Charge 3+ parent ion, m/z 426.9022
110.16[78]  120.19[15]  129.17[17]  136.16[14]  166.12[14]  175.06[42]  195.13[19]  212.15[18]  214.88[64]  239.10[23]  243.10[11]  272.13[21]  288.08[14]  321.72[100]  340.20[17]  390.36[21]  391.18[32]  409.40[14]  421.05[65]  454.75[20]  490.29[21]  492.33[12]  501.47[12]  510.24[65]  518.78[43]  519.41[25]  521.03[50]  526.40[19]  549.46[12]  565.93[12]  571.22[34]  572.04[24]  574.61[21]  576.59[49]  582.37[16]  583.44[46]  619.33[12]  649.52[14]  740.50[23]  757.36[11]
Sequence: HTGLIDVDRPR (99%)
Formula: C54H91N19O17
Error: +0.6 ppm
Intensity explained: 49%
Bond coverage: 7 of 10
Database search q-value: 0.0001
Precursor neutral mass: 1277.685 Da
Order not shown by the fragments: V7-R9
Annotation: {"H immonium": 110.16, "b2 2+": 120.19, "y1": 175.06, "y5 3+ or y3 2+": 214.88, "b2": 239.10, "y2": 272.13, "y5 2+": 321.72, "b4-H2O": 391.18, "p-H2O 3+": 421.05, "y8 2+": 492.33, "y9 2+": 521.03, "y10 2+": 571.22, "b6-H2O": 619.33, "y6": 757.36}

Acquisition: Taxon: Methylorubrum extorquens PA1. Sample details: strain: PA1; material: bacterial cells; setting: in planta (Arabidopsis thaliana phyllosphere). Enzyme: trypsin. Run on Orbitrap Fusion, fragmented with HCD. Fragments were measured at unit resolution, so match them within 0.5 m/z.